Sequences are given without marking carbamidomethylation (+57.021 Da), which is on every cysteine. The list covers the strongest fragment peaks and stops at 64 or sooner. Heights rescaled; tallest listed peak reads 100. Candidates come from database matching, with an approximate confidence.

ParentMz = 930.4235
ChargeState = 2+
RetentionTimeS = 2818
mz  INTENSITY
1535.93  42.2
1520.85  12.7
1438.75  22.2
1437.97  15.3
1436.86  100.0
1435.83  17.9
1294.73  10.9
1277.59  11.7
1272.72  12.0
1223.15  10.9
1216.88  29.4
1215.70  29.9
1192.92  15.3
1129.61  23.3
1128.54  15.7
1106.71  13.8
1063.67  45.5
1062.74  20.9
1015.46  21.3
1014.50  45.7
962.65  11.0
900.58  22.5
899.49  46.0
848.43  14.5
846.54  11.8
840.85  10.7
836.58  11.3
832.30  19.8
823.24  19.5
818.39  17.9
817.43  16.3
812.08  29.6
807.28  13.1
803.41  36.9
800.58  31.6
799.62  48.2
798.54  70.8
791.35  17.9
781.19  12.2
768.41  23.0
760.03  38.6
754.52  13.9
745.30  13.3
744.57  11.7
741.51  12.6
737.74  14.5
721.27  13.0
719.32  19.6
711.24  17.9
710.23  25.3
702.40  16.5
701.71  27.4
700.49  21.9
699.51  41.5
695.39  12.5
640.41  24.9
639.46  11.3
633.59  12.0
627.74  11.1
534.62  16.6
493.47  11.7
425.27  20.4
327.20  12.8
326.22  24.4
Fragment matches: y3 (326.22), y4 (425.27), b7 (699.51), b7 13C (700.49), b8 (798.54), y8 (846.54), b9 (899.49), b9 13C (900.58), b10 (1014.50), b10 13C (1015.46), b11 (1128.54), b12 (1215.70), b13 (1272.72), b14 (1435.83)
Possible peptides:
1) GIAGREDVTDNSGYVSGY (prob. 99%)
Chemical formula: C78H118N22O31
Explained intensity: 28%
Cleavages seen: 9 of 17
Source protein: Tubulin polymerization promoting protein family member 2 (TPPP2, A0A8D0QLY7)
Location: 142-159
Organism: Sus scrofa
Neutral mass: 1858.832 Da
Cleavage: one end was not made by the enzyme
Residues whose order the peaks leave open: G1-D7, S16-Y18

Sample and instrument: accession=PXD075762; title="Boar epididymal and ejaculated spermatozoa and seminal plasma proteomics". Source organism: Sus scrofa domesticus. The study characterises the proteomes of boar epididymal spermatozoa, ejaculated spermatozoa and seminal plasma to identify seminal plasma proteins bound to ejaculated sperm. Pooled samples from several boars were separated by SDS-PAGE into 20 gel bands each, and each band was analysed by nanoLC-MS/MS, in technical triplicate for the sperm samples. The sample: strain: Pietrain; material: ejaculated spermatozoa; health: mature fertile; fraction: gel band 16; extract: SDS extraction, SDS-PAGE in-gel tryptic digest. Proteolysis: trypsin. Tandem mass spectra were obtained on LTQ Orbitrap Velos by means of CID fragmentation. Fragments were measured at unit resolution, so match them within 0.5 m/z.